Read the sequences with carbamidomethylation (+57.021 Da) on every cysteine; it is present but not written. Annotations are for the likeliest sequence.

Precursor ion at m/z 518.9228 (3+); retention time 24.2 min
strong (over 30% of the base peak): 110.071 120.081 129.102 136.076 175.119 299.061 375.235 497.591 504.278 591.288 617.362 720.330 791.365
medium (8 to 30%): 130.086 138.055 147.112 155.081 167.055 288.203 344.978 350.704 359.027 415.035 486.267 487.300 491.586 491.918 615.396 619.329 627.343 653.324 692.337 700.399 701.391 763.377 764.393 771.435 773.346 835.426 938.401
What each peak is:
y1+: 175.119
y2+: 288.203
y3+: 375.235
y4+: 504.278
y5+: 617.362
y6+: 764.393
y7+: 835.426
b5+: 591.288
b6+: 720.330
b7+: 791.365
b8+: 938.401
y4-H2O+: 486.267
y6-CH4SO+: 700.399
y7-CH4SO+: 771.435
a6+: 692.337
a7+: 763.377
precursor-CH4SO+++: 497.591
imm. Y: 136.076
Potential peptides:
1) RYAEAEAM(+15.99)IESLR [99%]
Elemental formula: C65H107N19O23S
Precursor mass error: -2.7 ppm
Protein: Uncharacterized protein (pdam_00001018, A0A3M6T619)
Observed mass: 1553.747 Da
Order not shown by the fragments: R1-A5

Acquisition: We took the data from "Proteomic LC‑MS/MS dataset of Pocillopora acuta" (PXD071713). Species: Pocillopora acuta. Recorded for this sample: material: whole larvae (pool of 10); time: stage 4 settler. Enzymatic digestion was performed using trypsin. The instrument in this experiment was Q Exactive HF; ions were fragmented by HCD.